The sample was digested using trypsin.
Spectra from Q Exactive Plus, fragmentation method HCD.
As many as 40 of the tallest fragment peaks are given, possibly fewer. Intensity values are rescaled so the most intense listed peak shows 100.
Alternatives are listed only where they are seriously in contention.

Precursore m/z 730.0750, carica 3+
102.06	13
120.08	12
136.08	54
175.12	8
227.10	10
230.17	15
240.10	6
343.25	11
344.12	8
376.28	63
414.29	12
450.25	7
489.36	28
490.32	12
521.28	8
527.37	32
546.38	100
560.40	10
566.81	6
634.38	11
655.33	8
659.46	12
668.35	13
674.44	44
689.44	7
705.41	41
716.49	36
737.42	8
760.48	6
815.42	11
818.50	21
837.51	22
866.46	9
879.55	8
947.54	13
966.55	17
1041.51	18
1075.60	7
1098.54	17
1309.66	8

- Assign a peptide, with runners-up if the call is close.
  1. [TMT6plex]-IAIFYENNDYGIGLK[TMT6plex] [very strong]

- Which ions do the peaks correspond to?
  546.38 is y3 | 376.28 is y1 | 136.08 is imm Y | 674.44 is b4 | 716.49 is y5 | 527.37 is b3 | 489.36 is y2 | 837.51 is b5 | 966.55 is b6 | 230.17 is cleaved tag | 102.06 is imm E | 120.08 is imm F | 414.29 is b2 | 659.46 is y4 | 343.25 is b1 | 344.12 is int(NND) | 1309.66 is b9 | 879.55 is y6
Apparently also in the isolation window: [TMT6plex]-GFGFVEMDDAGAAEAIK[TMT6plex] (3+, m/z 729.38): 560.40 is y3 | 689.44 is y4 | 737.42 is b5 | 760.48 is y5 | 866.46 is b6